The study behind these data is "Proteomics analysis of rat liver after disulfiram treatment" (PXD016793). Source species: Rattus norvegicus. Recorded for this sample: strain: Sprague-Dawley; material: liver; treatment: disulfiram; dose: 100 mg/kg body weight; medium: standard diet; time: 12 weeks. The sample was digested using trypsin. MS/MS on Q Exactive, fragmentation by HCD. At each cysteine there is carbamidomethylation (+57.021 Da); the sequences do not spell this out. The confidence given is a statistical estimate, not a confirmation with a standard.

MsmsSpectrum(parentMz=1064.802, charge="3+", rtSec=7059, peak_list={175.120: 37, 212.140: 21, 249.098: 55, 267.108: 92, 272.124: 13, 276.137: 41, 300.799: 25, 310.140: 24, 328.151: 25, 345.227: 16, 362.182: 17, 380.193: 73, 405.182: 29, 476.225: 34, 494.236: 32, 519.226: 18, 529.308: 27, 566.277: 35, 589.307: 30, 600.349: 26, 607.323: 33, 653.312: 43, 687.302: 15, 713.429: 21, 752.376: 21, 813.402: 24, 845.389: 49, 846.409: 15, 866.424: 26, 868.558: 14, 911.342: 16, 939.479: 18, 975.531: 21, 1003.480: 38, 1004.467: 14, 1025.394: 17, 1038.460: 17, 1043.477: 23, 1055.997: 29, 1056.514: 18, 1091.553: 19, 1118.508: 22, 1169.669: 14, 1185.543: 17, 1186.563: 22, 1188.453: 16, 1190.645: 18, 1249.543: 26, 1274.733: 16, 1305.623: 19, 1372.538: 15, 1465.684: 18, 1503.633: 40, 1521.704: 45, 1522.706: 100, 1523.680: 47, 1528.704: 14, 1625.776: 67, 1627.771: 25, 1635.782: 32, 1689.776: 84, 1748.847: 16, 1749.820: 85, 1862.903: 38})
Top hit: M(ox)KENCMTNYTTIPTEIMDHNVSPFM(ox)R (confidence 0.98)
Modifications: oxidation on M1 and oxidation on M25 | Molecular formula: C133H210N36O45S5 | Backbone bonds with an ion: 15 of 25 | From protein: Sulfotransferase 1A1 (Sult1a1, P17988) | Residues: 228-253 | Organism: Rattus norvegicus | Observed mass: 3191.384 Da | Stretches of unproven order: M1-K2, C5-T7, T10-I12, P13-I16, P23-M25
Annotation:
175.120  y1
212.140  b2-CH4SO
276.137  b2
310.140  int PTE-H2O
328.151  int PTE
405.182  b3
519.226  b4
566.277  y4
589.307  y5-CH4SO
653.312  y5
687.302  int PTEIMD
752.376  y6
845.389  y14++
866.424  y7
911.342  b7
939.479  y8-CH4SO
1003.480  y8
1025.394  b8
1043.477  precursor-CH4SO+++
1118.508  y9
1185.543  y10-CH4SO
1188.453  b9
1249.543  y10
1372.538  b11-H2O
1503.633  b12
1625.776  y14-CH4SO
1689.776  y14